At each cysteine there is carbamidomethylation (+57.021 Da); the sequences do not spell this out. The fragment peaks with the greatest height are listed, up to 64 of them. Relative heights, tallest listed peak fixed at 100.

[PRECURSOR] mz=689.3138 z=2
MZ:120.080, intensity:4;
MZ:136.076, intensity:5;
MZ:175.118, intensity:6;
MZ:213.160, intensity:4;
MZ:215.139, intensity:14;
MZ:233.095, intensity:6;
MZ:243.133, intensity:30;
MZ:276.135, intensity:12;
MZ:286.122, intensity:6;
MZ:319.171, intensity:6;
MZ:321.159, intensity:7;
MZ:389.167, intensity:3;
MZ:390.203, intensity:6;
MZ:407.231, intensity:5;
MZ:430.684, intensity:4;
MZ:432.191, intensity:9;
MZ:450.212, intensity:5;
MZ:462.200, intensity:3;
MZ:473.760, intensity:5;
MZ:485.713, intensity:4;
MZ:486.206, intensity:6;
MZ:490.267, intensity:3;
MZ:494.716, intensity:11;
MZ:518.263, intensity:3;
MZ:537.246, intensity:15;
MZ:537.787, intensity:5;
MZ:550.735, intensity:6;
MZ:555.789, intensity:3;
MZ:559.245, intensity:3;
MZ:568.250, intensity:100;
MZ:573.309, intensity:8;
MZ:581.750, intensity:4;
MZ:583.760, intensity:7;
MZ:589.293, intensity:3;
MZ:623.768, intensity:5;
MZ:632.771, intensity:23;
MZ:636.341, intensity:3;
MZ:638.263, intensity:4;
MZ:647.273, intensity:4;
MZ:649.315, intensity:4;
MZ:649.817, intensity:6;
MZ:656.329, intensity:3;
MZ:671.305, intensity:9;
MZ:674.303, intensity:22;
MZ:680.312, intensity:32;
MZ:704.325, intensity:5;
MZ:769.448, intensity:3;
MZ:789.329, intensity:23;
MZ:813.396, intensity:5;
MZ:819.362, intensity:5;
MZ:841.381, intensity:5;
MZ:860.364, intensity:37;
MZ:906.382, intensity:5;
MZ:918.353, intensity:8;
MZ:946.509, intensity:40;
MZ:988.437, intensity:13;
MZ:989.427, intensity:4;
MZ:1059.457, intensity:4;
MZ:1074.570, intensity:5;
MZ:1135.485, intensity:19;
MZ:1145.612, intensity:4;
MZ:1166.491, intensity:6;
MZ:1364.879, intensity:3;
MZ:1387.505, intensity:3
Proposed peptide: LEFQADHSMSGR
Est. probability: 0.99
Formula: C57H88N18O20S | Theoretical neutral mass: 1376.6143 Da
Labelled peaks: 120.080 F immonium, 175.118 y1+, 215.139 a2+, 243.133 b2+, 276.135 internal FQ, 319.171 y3+, 390.203 b3+, 430.684 y8++, 450.212 y4+, 462.200 internal FQAD, 485.713 y9-H2O++, 486.206 y9-NH3++, 490.267 a4+, 494.716 y9++, 518.263 b4+, 537.246 y5+, 559.245 y10-H2O++, 568.250 y10++, 589.293 b5+, 623.768 y11-H2O++, 632.771 y11++, 674.303 y6+, 680.312 p-H2O++, 704.325 b6+, 789.329 y7+, 841.381 b7+, 860.364 y8+, 988.437 y9+, 1059.457 b9+, 1135.485 y10+

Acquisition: Sample details: run type: standard. The peptide ions were fragmented by HCD. The peptides are synthetic standards.